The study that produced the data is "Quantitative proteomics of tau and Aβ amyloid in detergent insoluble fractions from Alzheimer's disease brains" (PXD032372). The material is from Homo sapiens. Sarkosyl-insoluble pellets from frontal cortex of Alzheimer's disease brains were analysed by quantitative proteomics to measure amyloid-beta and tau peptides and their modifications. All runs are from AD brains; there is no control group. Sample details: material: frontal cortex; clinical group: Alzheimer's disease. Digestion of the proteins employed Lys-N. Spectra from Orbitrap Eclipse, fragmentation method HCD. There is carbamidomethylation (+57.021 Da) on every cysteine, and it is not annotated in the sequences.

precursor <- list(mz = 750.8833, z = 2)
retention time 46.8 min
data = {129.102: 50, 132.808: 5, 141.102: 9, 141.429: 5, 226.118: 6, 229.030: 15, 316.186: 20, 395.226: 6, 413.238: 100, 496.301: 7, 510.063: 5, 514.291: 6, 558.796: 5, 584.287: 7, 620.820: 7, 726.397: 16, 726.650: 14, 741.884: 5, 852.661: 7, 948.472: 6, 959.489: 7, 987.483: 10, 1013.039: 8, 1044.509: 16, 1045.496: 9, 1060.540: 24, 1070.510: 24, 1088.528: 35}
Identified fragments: 316.186 is y3 +PSL | 413.238 is y4 +P | 514.291 is y5 +T | 496.301 is b4 | 987.483 is b8 | 1088.528 is b9 +T | 395.226 is y4-H2O | 1070.510 is b9-H2O | 584.287 is b10-H2O 2+ | 959.489 is a8 | 1060.540 is a9 | 741.884 is precursor-H2O 2+
Putative IDs:
1. KRPNPCAYTPPSL, probability 90%
Elemental formula: C66H105N19O19S
Monoisotopic mass: 1499.7555 Da
Precursor error: -2.3 ppm
Backbone bonds with an ion: 4 of 12
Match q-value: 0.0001
Protein: Protein phosphatase 1 regulatory subunit 1B (PPP1R1B, Q9UD71)
Protein positions: 67-79
Precursor neutral mass: 1499.752 Da